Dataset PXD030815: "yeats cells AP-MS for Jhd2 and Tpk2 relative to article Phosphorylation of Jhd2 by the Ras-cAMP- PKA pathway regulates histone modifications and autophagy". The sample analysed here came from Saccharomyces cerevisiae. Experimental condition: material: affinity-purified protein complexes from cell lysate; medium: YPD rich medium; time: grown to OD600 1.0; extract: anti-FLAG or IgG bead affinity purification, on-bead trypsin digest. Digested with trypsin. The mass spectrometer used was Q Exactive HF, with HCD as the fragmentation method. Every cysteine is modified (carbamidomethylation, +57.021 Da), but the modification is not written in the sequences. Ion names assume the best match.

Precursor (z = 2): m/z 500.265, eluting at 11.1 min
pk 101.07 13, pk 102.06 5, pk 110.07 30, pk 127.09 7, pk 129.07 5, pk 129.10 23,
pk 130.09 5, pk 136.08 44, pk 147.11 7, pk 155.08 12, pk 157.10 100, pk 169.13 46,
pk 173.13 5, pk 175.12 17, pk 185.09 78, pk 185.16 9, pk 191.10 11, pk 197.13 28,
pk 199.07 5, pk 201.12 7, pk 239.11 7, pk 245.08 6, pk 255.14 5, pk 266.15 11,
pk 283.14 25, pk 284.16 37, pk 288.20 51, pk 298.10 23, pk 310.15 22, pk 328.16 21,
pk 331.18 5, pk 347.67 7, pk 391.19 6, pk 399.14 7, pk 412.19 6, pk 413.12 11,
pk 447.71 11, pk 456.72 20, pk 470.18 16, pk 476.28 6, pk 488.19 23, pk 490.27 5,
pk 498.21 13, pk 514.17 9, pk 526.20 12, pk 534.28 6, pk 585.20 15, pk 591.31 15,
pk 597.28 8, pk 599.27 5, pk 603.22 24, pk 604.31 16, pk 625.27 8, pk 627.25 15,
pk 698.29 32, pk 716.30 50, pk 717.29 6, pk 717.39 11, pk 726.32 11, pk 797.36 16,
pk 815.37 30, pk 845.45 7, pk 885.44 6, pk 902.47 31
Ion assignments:
- y1 +R, 175.12
- y2 +L, 288.20
- y4 +SD, 490.27
- y5 +N, 604.31
- y6 +L, 717.39
- y7 +Q, 845.45
- y8 +G, 902.47
- b2 +PG, 155.08
- b3 +Q, 283.14
- y8-NH3, 885.44
- a2, 127.09
- a3, 255.14
- imm(Q), 101.07
Top candidate: PGQLNSDLR, high, 99%
Modifications: none; Molecular formula: C41H70N14O15; Matched intensity: 18%; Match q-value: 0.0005; From protein: Tubulin beta chain (TUB2, P02557); Protein positions: 243-251; Protein's organism: Saccharomyces cerevisiae; Neutral mass: 998.515 Da; Stretches of unproven order: S6-D7